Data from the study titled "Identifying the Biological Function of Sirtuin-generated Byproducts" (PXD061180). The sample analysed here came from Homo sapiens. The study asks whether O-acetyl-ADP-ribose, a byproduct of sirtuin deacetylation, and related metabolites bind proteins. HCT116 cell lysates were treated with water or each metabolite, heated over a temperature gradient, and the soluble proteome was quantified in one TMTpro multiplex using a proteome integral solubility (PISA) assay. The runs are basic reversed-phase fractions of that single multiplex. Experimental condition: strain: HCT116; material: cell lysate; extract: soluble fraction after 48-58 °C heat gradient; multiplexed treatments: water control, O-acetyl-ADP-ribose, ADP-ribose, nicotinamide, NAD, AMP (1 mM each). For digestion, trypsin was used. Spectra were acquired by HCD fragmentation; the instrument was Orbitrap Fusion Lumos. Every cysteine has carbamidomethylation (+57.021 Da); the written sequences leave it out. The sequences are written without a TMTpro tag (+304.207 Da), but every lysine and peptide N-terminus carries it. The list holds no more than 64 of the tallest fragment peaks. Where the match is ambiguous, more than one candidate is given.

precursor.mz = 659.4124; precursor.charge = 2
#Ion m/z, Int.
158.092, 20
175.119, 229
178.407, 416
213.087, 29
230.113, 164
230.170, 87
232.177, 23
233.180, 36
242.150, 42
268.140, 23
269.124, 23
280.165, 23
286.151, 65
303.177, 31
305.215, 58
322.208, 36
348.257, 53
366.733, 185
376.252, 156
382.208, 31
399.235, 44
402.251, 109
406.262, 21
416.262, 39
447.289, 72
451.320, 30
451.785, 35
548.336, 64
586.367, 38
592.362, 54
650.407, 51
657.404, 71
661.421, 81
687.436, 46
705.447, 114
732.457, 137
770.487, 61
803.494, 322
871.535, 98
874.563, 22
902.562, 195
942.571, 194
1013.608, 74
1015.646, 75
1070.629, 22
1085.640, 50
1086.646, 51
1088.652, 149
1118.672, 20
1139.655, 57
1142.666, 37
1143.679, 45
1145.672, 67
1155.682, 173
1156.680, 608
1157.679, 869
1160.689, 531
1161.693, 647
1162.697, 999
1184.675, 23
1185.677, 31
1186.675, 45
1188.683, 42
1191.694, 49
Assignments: 158.092 (y1-17), 175.119 (y1), 242.150 (internal AAV), 286.151 (y2-17), 303.177 (y2), 305.215 (tag ion), 348.257 (a1), 376.252 (b1), 399.235 (y3-17), 416.262 (y3), 447.289 (b2), 548.336 (b3), 586.367 (y5), 650.407 (precursor-18^2), 657.404 (y6), 661.421 (b4), 732.457 (b5), 770.487 (y7), 803.494 (b6), 871.535 (y8), 874.563 (a7), 902.562 (b7), 942.571 (y9), 1015.646 (b8)
Peptide candidates:
  AATLAAVLQR | near certain
PTMs: only the fixed ones; Precursor error: +0.1 ppm; Bond coverage: 9 of 9; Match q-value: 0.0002; Source protein: Hexokinase-2 (HK2, P52789); Protein positions: 387-396; Observed mass: 1316.810 Da